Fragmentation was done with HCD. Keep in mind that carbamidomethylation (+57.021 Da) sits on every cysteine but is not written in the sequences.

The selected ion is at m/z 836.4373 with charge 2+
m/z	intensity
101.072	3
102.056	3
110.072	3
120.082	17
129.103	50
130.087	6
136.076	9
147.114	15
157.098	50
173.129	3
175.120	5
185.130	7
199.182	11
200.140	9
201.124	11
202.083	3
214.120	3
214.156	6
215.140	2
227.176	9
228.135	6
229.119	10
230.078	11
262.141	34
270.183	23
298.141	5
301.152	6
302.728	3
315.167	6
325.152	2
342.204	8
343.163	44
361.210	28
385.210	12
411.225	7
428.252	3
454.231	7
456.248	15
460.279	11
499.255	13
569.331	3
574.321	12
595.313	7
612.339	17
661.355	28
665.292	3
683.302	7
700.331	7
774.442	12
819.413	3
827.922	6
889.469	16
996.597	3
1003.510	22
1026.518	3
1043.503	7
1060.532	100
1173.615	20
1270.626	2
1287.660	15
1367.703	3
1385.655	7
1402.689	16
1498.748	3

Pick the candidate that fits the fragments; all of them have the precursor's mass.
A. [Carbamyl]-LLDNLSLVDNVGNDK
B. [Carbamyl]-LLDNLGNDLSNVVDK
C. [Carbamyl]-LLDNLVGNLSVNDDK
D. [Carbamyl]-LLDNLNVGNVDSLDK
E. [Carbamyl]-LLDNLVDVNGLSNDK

B, which is [Carbamyl]-LLDNLGNDLSNVVDK. b and y ions matched in the spectrum: 11 for A, 18 for B, 11 for C, 11 for D and 11 for E.

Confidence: 99%
Peak assignments:
| m/z | ion |
|---|---|
| 1060.532 | y10 |
| 129.103 | a1 |
| 157.098 | b1 |
| 343.163 | int(LDN) |
| 262.141 | y2 |
| 361.210 | y3 |
| 661.355 | y6 |
| 270.183 | b2 |
| 1003.510 | y9 |
| 1173.615 | y11 |
| 612.339 | b5 |
| 889.469 | y8 |
| 1402.689 | y13 |
| 456.248 | int(LDNL) |
| 1287.660 | y12 |
| 147.114 | y1 |
| 499.255 | b4 |
| 774.442 | y7 |
| 574.321 | y5 |
| 385.210 | b3 |
| 201.124 | int(LS) |
| 230.078 | int(DN) |
| 460.279 | y4 |
| 229.119 | int(LD) |
| 200.140 | int(NL-CO) |
| 1385.655 | y13-NH3 |
| 1043.503 | y10-NH3 |
| 595.313 | b5-NH3 |
| 228.135 | int(NL) |
| 315.167 | int(LSN) |
| 130.087 | y1-NH3 |
| 301.152 | int(SNV) |
| 827.922 | precursor-NH3²⁺ |
| 1498.748 | y14-NH3 |
| 202.083 | int(SN) |
| 214.120 | int(NV) |
| 173.129 | int(LS-CO) |
| 1270.626 | y12-NH3 |